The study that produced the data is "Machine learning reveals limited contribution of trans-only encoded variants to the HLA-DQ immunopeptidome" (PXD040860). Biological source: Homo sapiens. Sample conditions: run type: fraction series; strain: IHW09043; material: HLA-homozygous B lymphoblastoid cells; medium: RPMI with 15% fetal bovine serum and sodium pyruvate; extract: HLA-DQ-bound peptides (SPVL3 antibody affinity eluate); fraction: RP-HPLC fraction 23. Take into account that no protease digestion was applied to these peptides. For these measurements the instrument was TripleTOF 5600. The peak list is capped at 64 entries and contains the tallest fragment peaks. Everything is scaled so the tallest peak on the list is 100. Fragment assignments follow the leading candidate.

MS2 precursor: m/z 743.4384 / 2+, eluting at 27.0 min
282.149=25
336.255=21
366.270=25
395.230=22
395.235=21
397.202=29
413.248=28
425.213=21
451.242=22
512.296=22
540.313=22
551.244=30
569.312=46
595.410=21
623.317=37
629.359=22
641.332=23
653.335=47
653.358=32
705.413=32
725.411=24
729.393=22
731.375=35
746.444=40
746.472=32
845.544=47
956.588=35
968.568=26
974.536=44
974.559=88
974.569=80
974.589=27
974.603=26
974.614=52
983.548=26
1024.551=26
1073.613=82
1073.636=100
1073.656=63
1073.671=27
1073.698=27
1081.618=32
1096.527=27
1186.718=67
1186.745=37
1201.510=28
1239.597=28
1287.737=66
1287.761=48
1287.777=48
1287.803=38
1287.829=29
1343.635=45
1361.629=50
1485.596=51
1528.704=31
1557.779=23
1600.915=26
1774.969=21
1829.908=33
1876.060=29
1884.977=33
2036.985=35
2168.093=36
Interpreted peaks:
282.15  b3-H2O
395.23  b4-H2O
413.25  b4
512.30  b5
623.32  b6-H2O
641.33  b6
746.44  y7
845.54  y8
956.59  y9-H2O
974.56  y9
983.55  b9
1073.64  y10
1186.72  y11
1287.76  y12
Leading candidate: TPTLVEVSRSLGKV
Confidence: very high, 99%
Modified residues: none
Precursor mass error: +4.0 ppm
Explained intensity: 26%
Bonds covered: 7 of 13
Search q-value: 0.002
Source protein: Albumin (ALB, P02769)
Position in protein: 443-456
Observed mass: 1484.862 Da
Residues the ladder does not order: T1-P2, S8-R9, S10-V14